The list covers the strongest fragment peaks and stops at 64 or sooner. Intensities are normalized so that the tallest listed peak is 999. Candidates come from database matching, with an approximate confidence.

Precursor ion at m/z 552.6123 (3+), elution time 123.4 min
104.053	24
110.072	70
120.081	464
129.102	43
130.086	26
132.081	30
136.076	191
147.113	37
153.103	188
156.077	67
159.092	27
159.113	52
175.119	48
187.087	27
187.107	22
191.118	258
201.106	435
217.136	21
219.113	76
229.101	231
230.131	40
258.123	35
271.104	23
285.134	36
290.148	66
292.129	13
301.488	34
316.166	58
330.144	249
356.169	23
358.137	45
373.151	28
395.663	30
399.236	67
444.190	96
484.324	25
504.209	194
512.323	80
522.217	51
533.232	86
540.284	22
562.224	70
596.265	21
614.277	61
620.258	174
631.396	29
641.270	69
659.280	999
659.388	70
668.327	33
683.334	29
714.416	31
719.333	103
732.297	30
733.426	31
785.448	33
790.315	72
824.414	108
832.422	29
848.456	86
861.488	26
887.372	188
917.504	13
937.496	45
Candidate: FHPTMPLIVSGADDR (0.99)
Mods: none | Molecular formula: C73H114N20O22S | Theoretical neutral mass: 1654.8137 Da | Error: +0.8 ppm | Cleavages seen: 9 of 14 | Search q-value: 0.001 | Precursor neutral mass: 1654.815 Da
Interpreted peaks: 104.053 (imm. M) | 110.072 (imm. H) | 120.081 (imm. F) | 175.119 (y(1)) | 285.134 (b(2)) | 290.148 (y(2)) | 356.169 (b(6)^2+) | 533.232 (y(5)) | 540.284 (internal PTMPL) | 596.265 (b(5)-H2O) | 614.277 (b(5)) | 620.258 (y(6)) | 719.333 (y(7)) | 824.414 (b(7)) | 832.422 (y(8)) | 937.496 (b(8))

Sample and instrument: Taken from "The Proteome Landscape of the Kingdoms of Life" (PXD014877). Automated in-StageTip (PreOmics iST) lysis, reduction and alkylation at 95 °C, trypsin/LysC digestion; eukaryotic peptides fractionated into 8 high-pH reversed-phase fractions; nanoLC on uPAC micropillar columns, label-free DDA on Q Exactive HF-X. The sample: organism: Gallus gallus; fraction: high-pH fraction 7. The protease here was trypsin. Fragmentation type: HCD.